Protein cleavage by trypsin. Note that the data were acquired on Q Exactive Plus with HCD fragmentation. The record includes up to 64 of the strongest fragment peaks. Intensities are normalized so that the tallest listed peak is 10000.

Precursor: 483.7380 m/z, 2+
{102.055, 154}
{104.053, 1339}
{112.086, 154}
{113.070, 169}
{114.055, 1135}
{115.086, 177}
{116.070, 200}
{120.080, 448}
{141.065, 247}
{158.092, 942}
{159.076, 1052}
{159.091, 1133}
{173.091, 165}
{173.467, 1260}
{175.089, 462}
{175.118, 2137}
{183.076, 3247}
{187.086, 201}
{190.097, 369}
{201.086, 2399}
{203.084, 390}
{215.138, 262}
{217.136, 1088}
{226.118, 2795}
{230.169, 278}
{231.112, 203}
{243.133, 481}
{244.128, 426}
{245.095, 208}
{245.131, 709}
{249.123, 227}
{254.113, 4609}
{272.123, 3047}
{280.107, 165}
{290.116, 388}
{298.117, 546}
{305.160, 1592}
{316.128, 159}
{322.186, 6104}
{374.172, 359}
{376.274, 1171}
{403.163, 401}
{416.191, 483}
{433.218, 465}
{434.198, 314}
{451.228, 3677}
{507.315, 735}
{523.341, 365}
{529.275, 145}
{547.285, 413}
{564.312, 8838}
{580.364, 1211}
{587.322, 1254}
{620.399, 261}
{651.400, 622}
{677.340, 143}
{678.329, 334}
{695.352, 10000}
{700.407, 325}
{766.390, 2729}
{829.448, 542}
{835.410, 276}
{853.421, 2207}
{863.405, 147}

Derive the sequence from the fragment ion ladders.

Precursor at m/z 483.7380 and 2+, hence neutral mass 965.461 Da.

The y ions, taken from the C-terminus, build up from water plus a proton (19.018):
y1 175.118: +156.100 = R
y2 322.186: +147.068 = F
y3 451.228: +129.042 = E
y4 564.312: +113.084 = L/I
y5 695.352: +131.040 = M
y6 766.390: +71.038 = A
y7 853.421: +87.031 = S
Subtract the last y ion from the whole peptide (MH+): 113.05 = A with the terminal +42.01

b series | from N-terminus | start H+ (1.007):
b1 114.055: +113.048 = A with the terminal +42.01
b2 201.086: +87.031 = S
b3 272.123: +71.037 = A
b4 403.163: +131.040 = M

The sequence assigned to this spectrum is (ac)-ASAMLEFR, and its computed mass is 965.464 Da. The ladders do not distinguish L from I.

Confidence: 0.99
Ions assigned: 102.06 Imm-E, 104.05 Imm-M, 112.09 Imm-R-NH3, 114.06 b1, 120.08 Imm-F, 141.07 int. SA-H2O, 158.09 y1-NH3, 159.08 int. SA, 173.09 a2, 175.09 int. AM-CO, 175.12 y1, 183.08 b2-H2O, 201.09 b2, 203.08 int. AM, 215.14 int. LE-CO, 217.14 int. ML-CO, 243.13 int. LE, 244.13 a3, 245.13 int. ML, 254.11 b3-H2O, 272.12 b3, 290.12 int. SAM, 305.16 y2-NH3, 322.19 y2, 374.17 int. MLE, 403.16 b4, 433.22 y3-H2O, 434.20 y3-NH3, 451.23 y3, 547.29 y4-NH3, 564.31 y4, 677.34 y5-H2O, 678.33 y5-NH3, 695.35 y5, 766.39 y6, 835.41 y7-H2O, 853.42 y7
Likely also present: (tmt)-ELDIELMK(tmt), 3+, precursor 483.62. Ions: 376.27 y1, 507.32 y2, 587.32 b3, 620.40 y3, 700.41 b4, 829.45 b5